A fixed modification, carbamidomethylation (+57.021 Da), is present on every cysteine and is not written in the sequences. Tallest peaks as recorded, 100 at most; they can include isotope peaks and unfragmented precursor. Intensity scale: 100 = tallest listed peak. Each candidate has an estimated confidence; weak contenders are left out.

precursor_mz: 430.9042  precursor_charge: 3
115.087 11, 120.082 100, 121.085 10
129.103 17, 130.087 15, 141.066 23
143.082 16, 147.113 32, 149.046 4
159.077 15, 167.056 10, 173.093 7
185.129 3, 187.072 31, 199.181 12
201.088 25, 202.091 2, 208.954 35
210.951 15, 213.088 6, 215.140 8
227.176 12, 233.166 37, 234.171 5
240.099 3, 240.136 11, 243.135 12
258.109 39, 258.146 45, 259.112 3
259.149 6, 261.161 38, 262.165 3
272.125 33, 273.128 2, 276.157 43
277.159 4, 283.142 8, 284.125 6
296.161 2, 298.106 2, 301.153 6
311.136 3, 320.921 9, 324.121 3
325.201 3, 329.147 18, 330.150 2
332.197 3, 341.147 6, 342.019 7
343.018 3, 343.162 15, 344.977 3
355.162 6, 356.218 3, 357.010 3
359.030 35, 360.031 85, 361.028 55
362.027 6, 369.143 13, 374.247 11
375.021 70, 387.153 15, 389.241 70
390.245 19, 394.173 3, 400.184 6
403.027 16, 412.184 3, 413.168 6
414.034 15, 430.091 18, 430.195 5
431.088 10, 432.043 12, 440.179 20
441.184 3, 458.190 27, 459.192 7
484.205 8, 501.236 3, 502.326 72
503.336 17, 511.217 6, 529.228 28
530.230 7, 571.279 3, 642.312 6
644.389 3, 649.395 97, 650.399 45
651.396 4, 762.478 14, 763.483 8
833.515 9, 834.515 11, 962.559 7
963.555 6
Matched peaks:
147.113 → y1
276.157 → y2
389.241 → y3
502.326 → y4
649.395 → y5
325.201 → y5^2+
762.478 → y6
833.515 → y7
962.559 → y8
187.072 → b2
258.109 → b3
329.147 → b4
458.190 → b5
529.228 → b6
642.312 → b7
129.103 → y1-H2O
130.087 → y1-NH3
258.146 → y2-H2O
240.099 → b3-H2O
311.136 → b4-H2O
440.179 → b5-H2O
511.217 → b6-H2O
159.077 → a2
301.153 → a4
430.195 → a5
501.236 → a6
115.087 → internal AA-CO
143.082 → internal AA
173.093 → internal AE-CO
185.129 → internal AL
199.181 → internal LL-CO
201.088 → internal AE
215.140 → internal LE-CO
227.176 → internal LL
233.166 → internal LF-CO
243.135 → internal LE
261.161 → internal LF
272.125 → internal AAE
332.197 → internal ALF
343.162 → internal AAEA
356.218 → internal LLE
374.247 → internal LFL
387.153 → internal DAAE
120.082 → immonium F
121.085 → immonium F M+1
202.091 → internal AE M+1
234.171 → internal LF-CO M+1
259.112 → b3 M+1
259.149 → y2-H2O M+1
262.165 → internal LF M+1
273.128 → internal AAE M+1
277.159 → y2 M+1
330.150 → b4 M+1
390.245 → y3 M+1
441.184 → b5-H2O M+1
459.192 → b5 M+1
530.230 → b6 M+1
650.399 → y5 M+1
651.396 → y5 M+2
763.483 → y6 M+1
963.555 → y8 M+1
Plausible peptides:
- ADAAEALFLLEK - 0.99
Formula: C59H95N13O19
Monoisotopic mass: 1289.6867 Da
Share of listed intensity explained: 67%
Observed mass: 1289.691 Da
Order not fixed by the main ion series: A1-D2

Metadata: Derived from Homo sapiens. Digestion protease: trypsin. The method of fragmentation was HCD.